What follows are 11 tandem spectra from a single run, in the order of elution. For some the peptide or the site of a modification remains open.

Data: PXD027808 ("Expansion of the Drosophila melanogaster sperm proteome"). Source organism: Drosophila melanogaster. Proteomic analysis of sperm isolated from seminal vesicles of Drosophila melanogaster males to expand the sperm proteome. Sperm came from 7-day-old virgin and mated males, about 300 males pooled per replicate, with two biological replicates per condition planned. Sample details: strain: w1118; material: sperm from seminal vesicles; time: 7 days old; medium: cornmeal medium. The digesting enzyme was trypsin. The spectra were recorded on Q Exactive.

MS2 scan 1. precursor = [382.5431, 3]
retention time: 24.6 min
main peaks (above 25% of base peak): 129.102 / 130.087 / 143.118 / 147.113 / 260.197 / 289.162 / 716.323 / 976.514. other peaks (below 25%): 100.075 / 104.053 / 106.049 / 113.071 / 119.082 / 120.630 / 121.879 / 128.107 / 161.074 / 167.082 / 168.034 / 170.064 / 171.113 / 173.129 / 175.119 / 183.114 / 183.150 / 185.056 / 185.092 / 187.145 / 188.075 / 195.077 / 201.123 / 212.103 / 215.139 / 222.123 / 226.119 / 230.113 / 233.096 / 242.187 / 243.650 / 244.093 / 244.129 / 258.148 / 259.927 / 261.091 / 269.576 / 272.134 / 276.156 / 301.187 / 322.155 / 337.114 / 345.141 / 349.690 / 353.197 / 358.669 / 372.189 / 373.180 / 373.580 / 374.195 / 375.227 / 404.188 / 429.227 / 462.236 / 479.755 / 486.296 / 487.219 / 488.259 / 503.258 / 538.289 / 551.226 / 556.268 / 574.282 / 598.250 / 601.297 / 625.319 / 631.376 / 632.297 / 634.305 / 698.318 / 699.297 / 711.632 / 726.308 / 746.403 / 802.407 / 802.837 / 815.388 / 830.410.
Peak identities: 147.11 [y1 +K], 260.20 [y2 +I], 375.23 [y3 +D], 631.38 [y5 +KQ], 746.40 [y6 +D], 488.26 [y8++ +TQ], 171.11 [b2 +AV], 129.10 [y1-H2O], 130.09 [y1-NH3], 242.19 [y2-H2O], 429.23 [y7-NH3++], 143.12 [a2], 345.14 [int TQD], 372.19 [int QDK], 487.22 [int DKQD]
Peptide candidates: {"AVTQDKQDIK": "90%"}
Monoisotopic mass: 1144.6088 Da; Precursor error: -1.2 ppm; Backbone bonds with an ion: 6 of 9; Neutral mass: 1144.607 Da; Order not fixed by the main ion series: A1-V2, T3-Q4, K6-Q7

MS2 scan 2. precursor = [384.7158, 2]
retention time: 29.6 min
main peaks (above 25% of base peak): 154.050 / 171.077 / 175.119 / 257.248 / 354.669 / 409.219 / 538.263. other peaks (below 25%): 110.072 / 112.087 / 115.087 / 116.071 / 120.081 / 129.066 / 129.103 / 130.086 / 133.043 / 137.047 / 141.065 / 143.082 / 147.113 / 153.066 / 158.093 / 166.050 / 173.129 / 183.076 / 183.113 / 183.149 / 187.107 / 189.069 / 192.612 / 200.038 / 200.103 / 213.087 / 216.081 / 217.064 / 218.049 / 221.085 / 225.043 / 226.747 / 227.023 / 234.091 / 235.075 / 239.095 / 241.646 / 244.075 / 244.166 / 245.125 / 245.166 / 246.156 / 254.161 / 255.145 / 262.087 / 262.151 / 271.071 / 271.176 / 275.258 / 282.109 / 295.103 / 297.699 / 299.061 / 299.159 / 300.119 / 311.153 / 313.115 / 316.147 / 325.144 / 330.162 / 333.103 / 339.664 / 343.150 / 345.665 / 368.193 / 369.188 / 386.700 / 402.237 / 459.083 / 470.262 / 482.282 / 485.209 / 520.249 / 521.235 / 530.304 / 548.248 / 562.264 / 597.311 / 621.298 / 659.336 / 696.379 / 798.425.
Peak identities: 147.11 [y1 +K], 244.17 [y2 +P], 470.26 [y4 +PE], 143.08 [b2 +AA], 200.10 [b3 +G], 129.10 [y1-H2O], 130.09 [y1-NH3], 115.09 [a2]
Peptide candidates: {"AAGVPEPK": "50%"}
Neutral mass: 767.417 Da

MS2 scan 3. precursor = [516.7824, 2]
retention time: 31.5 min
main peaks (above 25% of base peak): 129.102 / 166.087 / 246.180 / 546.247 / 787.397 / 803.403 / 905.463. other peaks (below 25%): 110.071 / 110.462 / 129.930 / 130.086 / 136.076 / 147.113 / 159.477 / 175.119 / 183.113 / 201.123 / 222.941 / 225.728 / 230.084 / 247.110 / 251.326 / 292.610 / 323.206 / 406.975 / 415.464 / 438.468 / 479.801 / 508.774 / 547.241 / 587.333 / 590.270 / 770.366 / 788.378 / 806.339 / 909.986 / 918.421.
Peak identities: 147.11 [y1 +K], 246.18 [y2 +V], 803.40 [y7], 787.40 [b7], 129.10 [y1-H2O], 130.09 [y1-NH3], 770.37 [b7-NH3]
Peptide candidates: {"KTADEIEVK": "55%"}
Neutral mass: 1031.550 Da

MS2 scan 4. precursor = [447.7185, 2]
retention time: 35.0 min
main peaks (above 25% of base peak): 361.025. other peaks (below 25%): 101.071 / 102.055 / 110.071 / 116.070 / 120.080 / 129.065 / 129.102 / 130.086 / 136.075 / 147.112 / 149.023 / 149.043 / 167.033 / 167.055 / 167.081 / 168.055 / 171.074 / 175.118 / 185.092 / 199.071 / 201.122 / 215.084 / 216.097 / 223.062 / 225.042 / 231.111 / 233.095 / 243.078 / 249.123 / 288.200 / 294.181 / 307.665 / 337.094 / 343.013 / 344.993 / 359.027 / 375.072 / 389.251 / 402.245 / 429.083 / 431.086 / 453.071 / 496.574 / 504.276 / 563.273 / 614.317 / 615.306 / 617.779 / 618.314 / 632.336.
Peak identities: 175.12 [y1 +R], 288.20 [y2 +L], 402.25 [y3 +N], 249.12 [b2 +TF], 231.11 [b2-H2O], 102.06 [imm. E], 120.08 [imm. F]
Peptide candidates: {"TFEDNLR": "50%"}
Neutral mass: 893.422 Da

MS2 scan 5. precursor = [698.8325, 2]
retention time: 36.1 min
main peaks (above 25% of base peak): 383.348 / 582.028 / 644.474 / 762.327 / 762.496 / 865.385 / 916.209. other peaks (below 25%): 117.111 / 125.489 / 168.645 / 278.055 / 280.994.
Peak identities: none
Peptide candidates: unidentified
Neutral mass: 1395.650 Da

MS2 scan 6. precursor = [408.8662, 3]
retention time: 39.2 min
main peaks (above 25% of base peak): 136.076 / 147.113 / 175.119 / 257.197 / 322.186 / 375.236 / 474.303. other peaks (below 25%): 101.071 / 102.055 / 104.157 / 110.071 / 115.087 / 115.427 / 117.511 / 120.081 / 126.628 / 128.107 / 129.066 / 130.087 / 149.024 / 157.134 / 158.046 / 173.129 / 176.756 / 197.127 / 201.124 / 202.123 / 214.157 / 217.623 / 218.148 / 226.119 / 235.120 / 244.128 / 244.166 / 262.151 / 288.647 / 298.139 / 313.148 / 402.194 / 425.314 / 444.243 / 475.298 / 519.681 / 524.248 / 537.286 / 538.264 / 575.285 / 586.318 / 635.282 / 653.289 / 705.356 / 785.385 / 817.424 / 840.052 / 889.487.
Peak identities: 175.12 [y1 +R], 322.19 [y2 +F], 524.25 [y4 +SD], 653.29 [y5 +E], 244.13 [b2 +DK], 444.24 [b4 +SL], 635.28 [y5-H2O], 226.12 [b2-H2O], 313.15 [b3-H2O], 101.07 [imm. Q], 102.06 [imm. E], 120.08 [imm. F]
Peptide candidates: {"DKSLQESDFR": "90%"}
Monoisotopic mass: 1223.5782 Da; Precursor error: -1.2 ppm; Backbone bonds with an ion: 6 of 9; Neutral mass: 1223.577 Da; Order not fixed by the main ion series: D1-K2, S3-L4, S7-D8

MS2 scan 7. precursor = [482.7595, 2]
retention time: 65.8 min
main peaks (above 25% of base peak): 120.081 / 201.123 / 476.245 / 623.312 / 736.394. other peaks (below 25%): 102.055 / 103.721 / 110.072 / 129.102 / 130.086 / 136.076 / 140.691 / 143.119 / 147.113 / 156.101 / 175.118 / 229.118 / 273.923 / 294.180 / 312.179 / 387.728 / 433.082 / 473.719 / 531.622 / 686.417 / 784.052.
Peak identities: 175.12 [y1 +R], 476.25 [y4 +SVD], 623.31 [y5 +F], 736.39 [y6 +I], 229.12 [b2 +DI], 201.12 [a2], 120.08 [imm. F]
Peptide candidates: {"DIIFSVDR": "75%"}
Neutral mass: 963.504 Da

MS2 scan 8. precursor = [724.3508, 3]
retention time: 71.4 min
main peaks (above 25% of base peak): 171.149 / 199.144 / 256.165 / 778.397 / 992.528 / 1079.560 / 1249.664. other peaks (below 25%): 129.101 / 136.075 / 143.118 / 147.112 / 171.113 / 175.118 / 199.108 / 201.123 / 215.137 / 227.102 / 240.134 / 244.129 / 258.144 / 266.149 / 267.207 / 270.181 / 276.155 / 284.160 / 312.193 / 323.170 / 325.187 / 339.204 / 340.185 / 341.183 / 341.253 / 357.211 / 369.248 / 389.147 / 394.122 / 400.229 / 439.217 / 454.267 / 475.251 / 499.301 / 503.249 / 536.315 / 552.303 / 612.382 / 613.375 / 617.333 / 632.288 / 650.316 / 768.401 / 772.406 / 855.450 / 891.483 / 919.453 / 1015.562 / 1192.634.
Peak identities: 175.12 [y1 +R], 400.23 [y3 +PQ], 499.30 [y4 +V], 612.38 [y5 +I], 772.41 [y6 +C[Carbamidomethyl]], 919.45 [y7 +M[Oxidation]], 129.10 [b2++ +KK], 323.17 [b5++ +C[Carbamidomethyl]DL], 855.45 [y7-CH4SO], 136.08 [imm. Y]
Peptide candidates: {"KKC[Carbamidomethyl]DLYDDLTM[Oxidation]C[Carbamidomethyl]IVPQR": "90%"}
Monoisotopic mass: 2170.0221 Da; Precursor error: +3.9 ppm; Backbone bonds with an ion: 8 of 16; Neutral mass: 2170.031 Da; Order not fixed by the main ion series: C3-L5, Y6-T10, P15-Q16

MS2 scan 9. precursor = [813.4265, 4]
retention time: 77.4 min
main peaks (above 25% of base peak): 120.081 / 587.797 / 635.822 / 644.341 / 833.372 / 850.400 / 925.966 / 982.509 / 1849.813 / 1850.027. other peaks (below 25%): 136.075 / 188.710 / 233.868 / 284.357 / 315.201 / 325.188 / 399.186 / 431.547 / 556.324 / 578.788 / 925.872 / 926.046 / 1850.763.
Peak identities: 315.20 [y3 +PAK], 925.97 [y19++], 982.51 [y20++ +I], 850.40 [b8], 587.80 [b11++ +PLN], 833.37 [b8-NH3], 578.79 [b11-H2O++], 635.82 [b12-NH3++], 120.08 [imm. F]
Peptide candidates: {"QESHISPAPLNLIGGFGDVSAPHPSVISQPAK": "60%"}
Neutral mass: 3249.677 Da

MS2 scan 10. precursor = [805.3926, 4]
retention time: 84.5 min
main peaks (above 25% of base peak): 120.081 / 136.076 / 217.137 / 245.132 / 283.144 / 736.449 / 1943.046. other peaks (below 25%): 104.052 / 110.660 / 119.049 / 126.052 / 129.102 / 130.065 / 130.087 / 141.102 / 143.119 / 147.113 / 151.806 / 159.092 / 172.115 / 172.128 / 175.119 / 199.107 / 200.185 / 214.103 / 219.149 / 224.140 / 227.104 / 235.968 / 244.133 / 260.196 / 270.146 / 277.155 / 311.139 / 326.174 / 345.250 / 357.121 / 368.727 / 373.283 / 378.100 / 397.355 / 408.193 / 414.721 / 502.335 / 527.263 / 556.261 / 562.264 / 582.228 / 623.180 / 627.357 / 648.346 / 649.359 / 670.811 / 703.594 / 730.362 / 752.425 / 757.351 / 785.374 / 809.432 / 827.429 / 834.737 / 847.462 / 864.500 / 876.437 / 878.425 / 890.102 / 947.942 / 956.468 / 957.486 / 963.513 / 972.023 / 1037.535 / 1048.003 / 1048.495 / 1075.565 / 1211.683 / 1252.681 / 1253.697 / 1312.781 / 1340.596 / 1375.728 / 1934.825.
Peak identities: 175.12 [y1 +R], 502.34 [y4 +TLI], 736.45 [y6 +PH], 368.73 [y6++], 864.50 [y7 +Q], 1211.68 [y10 +FTV], 809.43 [y13++ +DKY], 1943.05 [y16 +PEV], 972.02 [y16++], 648.35 [y16+++], 1037.54 [y17++ +M], 703.59 [y23++++], 245.13 [b2 +MI], 408.19 [b3 +Y], 847.46 [y7-NH3], 963.51 [y16-NH3++], 217.14 [a2], 199.11 [int PE-CO], 227.10 [int PE], 277.16 [int IY], 283.14 [int YF-CO], 311.14 [int YF], 104.05 [imm. M], 120.08 [imm. F], 136.08 [imm. Y]
Peptide candidates: {"MIYFVDDM[Oxidation]NMPEVDKYFTVQPHTLIR": "80%", "MIYFVDDMNM[Oxidation]PEVDKYFTVQPHTLIR": "10%"}
Positional isomers that this scan does not fully resolve.
Neutral mass: 3217.541 Da

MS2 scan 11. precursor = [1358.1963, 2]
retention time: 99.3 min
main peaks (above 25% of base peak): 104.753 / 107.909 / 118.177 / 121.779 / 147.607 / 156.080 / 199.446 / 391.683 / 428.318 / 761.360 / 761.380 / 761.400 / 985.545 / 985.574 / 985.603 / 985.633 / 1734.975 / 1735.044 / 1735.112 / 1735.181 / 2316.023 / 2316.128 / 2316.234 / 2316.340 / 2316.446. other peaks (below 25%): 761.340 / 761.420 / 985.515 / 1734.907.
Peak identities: none
Peptide candidates: unknown
Neutral mass: 2714.378 Da